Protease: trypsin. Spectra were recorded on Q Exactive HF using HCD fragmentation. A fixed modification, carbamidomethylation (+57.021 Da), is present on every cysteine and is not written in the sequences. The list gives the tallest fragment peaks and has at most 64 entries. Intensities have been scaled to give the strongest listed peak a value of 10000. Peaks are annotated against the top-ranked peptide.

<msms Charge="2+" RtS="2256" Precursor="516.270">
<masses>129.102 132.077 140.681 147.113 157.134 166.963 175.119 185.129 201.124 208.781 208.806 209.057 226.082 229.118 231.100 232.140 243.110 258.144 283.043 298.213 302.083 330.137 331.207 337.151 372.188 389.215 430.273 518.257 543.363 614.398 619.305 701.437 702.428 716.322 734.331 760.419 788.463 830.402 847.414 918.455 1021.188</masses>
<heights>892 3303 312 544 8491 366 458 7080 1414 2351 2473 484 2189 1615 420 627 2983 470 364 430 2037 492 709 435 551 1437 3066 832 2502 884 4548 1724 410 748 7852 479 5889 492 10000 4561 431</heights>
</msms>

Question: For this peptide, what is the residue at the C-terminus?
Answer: Lysine, written K.

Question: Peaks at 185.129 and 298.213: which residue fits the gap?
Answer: The residue mass of leucine or isoleucine (L/I) is 113.084, which matches the gap of 113.084.

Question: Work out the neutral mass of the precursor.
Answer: Using (m/z − 1.00728) × 2, the mass is 1030.525 Da.

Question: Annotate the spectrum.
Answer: 147.113 = y1, 389.215 = y3, 518.257 = y4, 619.305 = y5, 734.331 = y6, 847.414 = y7, 918.455 = y8, 185.129 = b2, 298.213 = b3, 129.102 = y1-H2O, 258.144 = y2-NH3, 372.188 = y3-NH3, 716.322 = y6-H2O, 157.134 = a2, 201.124 = int LD-CO, 229.118 = int LD, 243.110 = int NQ

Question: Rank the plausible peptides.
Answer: LALDTENQK
Assignment confidence: very strong

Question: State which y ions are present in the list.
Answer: y1, y3, y4, y5, y6, y7 and y8.

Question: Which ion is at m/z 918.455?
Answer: mz=918.455; ion=y8; description=the last 8 residues (ALDTENQK), charge 1+